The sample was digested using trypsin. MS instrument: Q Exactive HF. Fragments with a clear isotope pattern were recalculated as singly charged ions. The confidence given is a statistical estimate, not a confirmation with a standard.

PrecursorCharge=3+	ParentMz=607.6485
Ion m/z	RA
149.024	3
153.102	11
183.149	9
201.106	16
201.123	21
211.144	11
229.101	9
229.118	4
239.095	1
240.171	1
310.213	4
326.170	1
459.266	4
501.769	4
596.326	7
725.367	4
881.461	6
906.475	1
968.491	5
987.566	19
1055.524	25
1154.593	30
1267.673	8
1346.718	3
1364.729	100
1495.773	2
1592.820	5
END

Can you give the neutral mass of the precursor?
The value is 1819.924 Da, the product of (m/z − 1.00728) and 3.

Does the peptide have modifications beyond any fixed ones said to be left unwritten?
No, none to report.

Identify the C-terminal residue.
The residue is arginine (R).

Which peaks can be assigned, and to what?
y13 (1364.729) | y11 (1154.593) | y10 (1055.524) | a2 (201.123) | int. PM-CO (201.106) | int. IP (211.144) | int. IP-CO (183.149) | int. PM (229.101) | y12 (1267.673) | y5 (596.326) | y8 (881.461) | y9 (968.491) | y15 (1592.820) | y4 (459.266) | y6 (725.367) | int. PLV (310.213) | b2 (229.118) | y13-H2O (1346.718) | y14 (1495.773) | b3 (326.170)

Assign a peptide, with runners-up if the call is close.
DIPMPLVSSGVEHGNLR (99%)

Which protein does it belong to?
Elongator complex protein 3 (Elp3, Q9CZX0), residues 368 to 384.